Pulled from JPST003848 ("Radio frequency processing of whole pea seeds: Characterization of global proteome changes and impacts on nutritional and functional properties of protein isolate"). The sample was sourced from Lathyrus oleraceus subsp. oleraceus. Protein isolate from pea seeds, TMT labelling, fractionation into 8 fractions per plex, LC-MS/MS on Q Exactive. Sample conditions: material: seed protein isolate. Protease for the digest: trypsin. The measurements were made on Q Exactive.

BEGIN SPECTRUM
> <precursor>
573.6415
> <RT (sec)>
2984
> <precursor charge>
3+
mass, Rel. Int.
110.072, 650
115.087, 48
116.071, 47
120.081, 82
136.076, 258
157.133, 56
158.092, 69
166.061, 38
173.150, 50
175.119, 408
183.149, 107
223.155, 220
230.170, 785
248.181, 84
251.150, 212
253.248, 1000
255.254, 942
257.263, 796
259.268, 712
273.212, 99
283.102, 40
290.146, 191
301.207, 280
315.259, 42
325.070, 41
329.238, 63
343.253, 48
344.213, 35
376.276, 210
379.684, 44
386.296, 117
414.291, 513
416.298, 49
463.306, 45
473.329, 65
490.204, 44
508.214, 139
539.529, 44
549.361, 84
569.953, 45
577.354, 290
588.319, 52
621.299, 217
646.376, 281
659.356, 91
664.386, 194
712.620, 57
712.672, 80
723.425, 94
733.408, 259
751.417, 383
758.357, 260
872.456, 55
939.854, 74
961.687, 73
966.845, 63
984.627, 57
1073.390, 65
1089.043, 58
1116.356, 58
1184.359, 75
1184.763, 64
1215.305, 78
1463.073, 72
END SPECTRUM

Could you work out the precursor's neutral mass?
Computed: 1717.903 Da. Method: (m/z − 1.00728) × 3.

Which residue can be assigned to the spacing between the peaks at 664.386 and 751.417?
The residue matching the gap of 87.031 is serine (S), residue mass 87.032.

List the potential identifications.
{"(tmt)-ALYSSPIHIW(diox)DR": "90%"}

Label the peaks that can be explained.
230.17  tag ion
110.07  imm(H)
414.29  b2
175.12  y1
751.42  b5
577.35  b3
646.38  b4-H2O
301.21  b1
758.36  y5
733.41  b5-H2O
136.08  imm(Y)
223.16  int IH-CO
621.30  y4
251.15  int IH
664.39  b4
290.15  y2
508.21  y3
386.30  a2
273.21  a1
723.43  a5
549.36  a3
158.09  y1-NH3
379.68  y5++
490.20  y3-H2O

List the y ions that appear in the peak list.
y1, y2, y3, y4 and y5.

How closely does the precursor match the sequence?
The calculated value is m/z 573.6403, and the resulting error is +2.1 ppm.

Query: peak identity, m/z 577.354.
Peak m/z 577.354 -> b3: the first 3 residues (ALY), charge 1+.